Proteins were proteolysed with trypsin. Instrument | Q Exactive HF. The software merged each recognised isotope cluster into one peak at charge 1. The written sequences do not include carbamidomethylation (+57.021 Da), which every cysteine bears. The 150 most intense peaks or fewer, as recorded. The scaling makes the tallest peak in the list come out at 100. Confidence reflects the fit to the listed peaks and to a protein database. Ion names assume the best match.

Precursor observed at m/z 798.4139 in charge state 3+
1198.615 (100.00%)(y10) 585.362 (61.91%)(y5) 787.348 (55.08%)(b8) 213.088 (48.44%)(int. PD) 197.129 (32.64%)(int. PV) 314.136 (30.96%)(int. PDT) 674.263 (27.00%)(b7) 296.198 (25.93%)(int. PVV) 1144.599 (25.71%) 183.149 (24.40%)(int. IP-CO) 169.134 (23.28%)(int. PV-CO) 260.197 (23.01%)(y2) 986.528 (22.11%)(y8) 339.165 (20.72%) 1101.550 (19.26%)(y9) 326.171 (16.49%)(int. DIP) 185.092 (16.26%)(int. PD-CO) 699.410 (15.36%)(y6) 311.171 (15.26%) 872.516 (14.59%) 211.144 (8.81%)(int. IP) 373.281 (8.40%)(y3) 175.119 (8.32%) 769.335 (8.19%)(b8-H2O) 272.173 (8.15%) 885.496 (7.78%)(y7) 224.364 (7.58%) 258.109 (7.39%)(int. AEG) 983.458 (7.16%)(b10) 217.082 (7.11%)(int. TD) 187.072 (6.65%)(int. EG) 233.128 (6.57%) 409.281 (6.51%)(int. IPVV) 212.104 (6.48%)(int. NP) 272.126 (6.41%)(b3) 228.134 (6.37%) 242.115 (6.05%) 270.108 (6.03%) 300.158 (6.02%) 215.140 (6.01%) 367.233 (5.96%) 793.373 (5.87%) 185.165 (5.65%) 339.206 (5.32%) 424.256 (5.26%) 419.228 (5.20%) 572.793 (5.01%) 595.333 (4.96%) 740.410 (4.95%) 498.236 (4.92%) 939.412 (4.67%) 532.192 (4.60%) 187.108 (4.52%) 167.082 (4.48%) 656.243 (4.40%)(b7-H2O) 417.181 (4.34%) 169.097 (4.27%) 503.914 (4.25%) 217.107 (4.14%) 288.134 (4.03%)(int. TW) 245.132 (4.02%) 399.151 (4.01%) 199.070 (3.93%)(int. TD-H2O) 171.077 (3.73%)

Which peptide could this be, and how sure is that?
AAEGETDIPVVIPDTWNPDILK (prob. 99%)

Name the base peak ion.
m/z 1198.615 is assigned as y10, that is, the last 10 residues (PDTWNPDILK), charge 1+.

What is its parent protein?
methionine--tRNA ligase (SMACR_05195, A0A8S8ZUZ7), residues 556 to 577.